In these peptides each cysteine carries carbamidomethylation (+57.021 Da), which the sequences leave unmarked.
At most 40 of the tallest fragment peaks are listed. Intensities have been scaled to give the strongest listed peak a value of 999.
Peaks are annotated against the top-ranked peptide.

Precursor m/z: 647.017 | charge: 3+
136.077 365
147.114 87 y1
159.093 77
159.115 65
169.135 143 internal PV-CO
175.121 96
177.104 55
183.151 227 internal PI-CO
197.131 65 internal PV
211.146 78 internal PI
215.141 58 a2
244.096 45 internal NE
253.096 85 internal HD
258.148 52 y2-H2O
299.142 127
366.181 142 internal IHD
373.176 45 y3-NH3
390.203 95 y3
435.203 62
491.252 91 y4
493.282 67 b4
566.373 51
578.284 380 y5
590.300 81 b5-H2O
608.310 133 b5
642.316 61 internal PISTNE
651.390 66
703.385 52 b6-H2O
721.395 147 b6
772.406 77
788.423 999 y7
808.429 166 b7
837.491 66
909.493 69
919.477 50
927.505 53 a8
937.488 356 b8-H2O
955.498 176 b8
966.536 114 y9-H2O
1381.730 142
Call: EIIHDLSFPVPISTNEK
Confidence: good
Mods: none
Chemical formula: C88H139N21O28
Calculated monoisotopic mass: 1938.0098 Da
Intensity explained: 74%
Protein: Ubiquitin carboxyl-terminal hydrolase 1, putative (PF3D7_0104300, Q8I296)
Residues: 3319-3335
Protein's organism: Plasmodium falciparum
Residues whose order the peaks leave open: E1-H4, P9-V10, P11-I12, N15-E16

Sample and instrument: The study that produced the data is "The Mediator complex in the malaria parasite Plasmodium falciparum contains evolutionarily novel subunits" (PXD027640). Species of origin: Plasmodium falciparum 3D7. The study asks whether Plasmodium falciparum has a Mediator complex. It identifies interaction partners of the conserved Mediator subunit PfMed31 by co-immunoprecipitation of HA-tagged PfMed31 from parasites, followed by mass spectrometry. Only one pull-down run is deposited. Sample details: strain: 3D7; genotype: PfMed31 HA-tagged; treatment: bait: PfMed31-HA. The peptides come from proteins digested with trypsin. The mass spectrometer was Q Exactive.